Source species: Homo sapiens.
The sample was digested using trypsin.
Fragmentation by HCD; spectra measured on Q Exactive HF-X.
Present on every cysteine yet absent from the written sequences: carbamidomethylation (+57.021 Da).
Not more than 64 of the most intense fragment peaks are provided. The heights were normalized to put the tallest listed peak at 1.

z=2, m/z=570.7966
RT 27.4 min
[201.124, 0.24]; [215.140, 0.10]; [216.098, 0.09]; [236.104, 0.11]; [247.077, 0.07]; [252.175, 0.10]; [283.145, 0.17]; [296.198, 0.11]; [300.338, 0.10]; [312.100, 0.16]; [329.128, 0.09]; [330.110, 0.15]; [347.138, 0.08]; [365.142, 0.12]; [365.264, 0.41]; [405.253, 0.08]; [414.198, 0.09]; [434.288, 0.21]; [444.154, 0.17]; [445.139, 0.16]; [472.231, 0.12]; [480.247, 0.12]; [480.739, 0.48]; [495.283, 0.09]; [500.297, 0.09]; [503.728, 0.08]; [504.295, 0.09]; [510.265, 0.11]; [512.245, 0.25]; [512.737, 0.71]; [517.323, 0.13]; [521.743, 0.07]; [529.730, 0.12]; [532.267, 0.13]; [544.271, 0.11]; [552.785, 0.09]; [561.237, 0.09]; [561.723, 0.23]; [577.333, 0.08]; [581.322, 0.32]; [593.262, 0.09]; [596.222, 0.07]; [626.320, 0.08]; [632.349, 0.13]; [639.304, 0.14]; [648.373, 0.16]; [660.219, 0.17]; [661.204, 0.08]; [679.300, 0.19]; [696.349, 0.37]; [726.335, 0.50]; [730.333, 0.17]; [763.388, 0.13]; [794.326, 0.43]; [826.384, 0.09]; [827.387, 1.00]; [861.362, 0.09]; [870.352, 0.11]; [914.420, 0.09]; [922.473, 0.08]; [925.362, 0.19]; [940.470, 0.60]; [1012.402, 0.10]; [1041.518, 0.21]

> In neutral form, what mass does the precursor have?
Multiplying (m/z − 1.00728) by 2 gives a neutral mass of 1139.579 Da.

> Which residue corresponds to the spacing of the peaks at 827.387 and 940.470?
For a gap of 113.083, the match is leucine or isoleucine (L/I), with residue mass 113.084.

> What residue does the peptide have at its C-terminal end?
Arginine, R.

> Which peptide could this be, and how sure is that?
VTLTSEEEAR(+6) (very high, 99%)

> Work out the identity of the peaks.
827.387 y7, 940.470 y8, 726.335 y6, 201.124 b2, 1041.518 y9, 639.304 y5, 510.265 y4, 296.198 b3-18, 252.175 y2, 414.198 y7^2+

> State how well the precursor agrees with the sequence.
The theoretical value, m/z 570.7956, yields a relative error of +1.8 ppm.

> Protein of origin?
L-lactate dehydrogenase A chain (LDHA, P00338), residues 306 to 315.

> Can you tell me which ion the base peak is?
m/z: 827.387 | Ion: y7 | Description: the last 7 residues (TSEEEAR), charge 1+

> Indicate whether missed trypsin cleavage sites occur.
No.